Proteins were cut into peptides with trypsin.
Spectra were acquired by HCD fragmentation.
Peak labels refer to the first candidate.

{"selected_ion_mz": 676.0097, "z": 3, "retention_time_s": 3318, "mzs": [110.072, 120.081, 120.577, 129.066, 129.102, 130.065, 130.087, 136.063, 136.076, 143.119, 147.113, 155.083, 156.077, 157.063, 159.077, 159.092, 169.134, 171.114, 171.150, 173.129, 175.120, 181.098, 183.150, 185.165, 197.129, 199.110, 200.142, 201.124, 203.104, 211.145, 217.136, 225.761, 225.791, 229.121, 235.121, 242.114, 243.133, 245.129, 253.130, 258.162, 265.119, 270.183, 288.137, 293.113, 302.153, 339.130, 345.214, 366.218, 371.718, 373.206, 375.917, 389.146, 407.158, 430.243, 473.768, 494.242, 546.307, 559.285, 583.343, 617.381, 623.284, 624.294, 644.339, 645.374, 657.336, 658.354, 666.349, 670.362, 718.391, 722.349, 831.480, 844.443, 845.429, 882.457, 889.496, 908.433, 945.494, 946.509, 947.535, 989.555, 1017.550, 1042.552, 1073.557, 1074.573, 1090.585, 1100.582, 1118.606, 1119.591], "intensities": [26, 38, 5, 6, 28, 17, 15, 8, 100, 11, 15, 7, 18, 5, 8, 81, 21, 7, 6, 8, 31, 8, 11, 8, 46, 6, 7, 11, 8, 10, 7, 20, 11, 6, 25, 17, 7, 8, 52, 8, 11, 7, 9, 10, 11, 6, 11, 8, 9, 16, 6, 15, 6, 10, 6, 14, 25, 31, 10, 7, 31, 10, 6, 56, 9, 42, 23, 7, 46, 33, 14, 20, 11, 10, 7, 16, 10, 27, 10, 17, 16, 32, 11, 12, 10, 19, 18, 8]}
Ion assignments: 120.081 immonium F, 159.092 immonium W, 175.120 y1, 302.153 int. PFG, 371.718 b6²⁺, 430.243 y4-CH4SO, 473.768 b8²⁺, 494.242 y4, 546.307 b4, 559.285 y5-CH4SO, 617.381 a5, 623.284 y5, 644.339 b11-NH3²⁺, 645.374 b5, 658.354 y6-CH4SO, 722.349 y6, 889.496 b7, 908.433 y7, 946.509 b8, 989.555 a9, 1017.550 b9, 1100.582 b10-H2O, 1118.606 b10
Call: RFIEVPFGATWVEATM[Oxidation]R - 0.99
Modifications: oxidation on M16 | Precursor error: -3.4 ppm | Matched intensity: 37% | Order not fixed by the main ion series: R1-E4, A14-M16